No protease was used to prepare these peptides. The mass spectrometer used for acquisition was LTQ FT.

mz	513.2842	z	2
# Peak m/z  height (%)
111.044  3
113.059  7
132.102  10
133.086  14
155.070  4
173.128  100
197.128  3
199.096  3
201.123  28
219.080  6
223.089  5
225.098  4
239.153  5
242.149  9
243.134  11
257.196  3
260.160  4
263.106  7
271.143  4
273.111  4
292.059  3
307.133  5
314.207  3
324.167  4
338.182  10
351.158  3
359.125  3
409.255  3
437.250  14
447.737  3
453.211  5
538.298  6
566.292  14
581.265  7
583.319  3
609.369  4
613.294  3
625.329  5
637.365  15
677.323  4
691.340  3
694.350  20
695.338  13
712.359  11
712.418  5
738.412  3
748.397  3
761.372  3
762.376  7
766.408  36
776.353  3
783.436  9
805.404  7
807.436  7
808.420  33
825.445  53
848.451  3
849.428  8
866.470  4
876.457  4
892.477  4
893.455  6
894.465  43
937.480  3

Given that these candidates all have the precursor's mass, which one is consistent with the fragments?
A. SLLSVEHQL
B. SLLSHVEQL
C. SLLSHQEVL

Answer: B
b and y ions with a match: 10 for A, 12 for B and 9 for C.

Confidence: firm
Fragment assignments: 132.102 (y1); 173.128 (a2); 201.123 (b2); 225.098 (int(SH)); 242.149 (y2-H2O); 243.134 (y2-NH3); 260.160 (y2); 314.207 (b3); 324.167 (int(SHV)); 338.182 (int(LSH)); 437.250 (int(LSHV)); 447.737 (b8(2+)); 453.211 (int(SHVE)); 538.298 (b5); 609.369 (a6); 625.329 (y5); 637.365 (b6); 694.350 (y6-H2O); 695.338 (y6-NH3); 712.359 (y6); 738.412 (a7); 748.397 (b7-H2O); 766.408 (b7); 807.436 (y7-H2O); 808.420 (y7-NH3); 825.445 (y7); 866.470 (a8); 876.457 (b8-H2O); 894.465 (b8)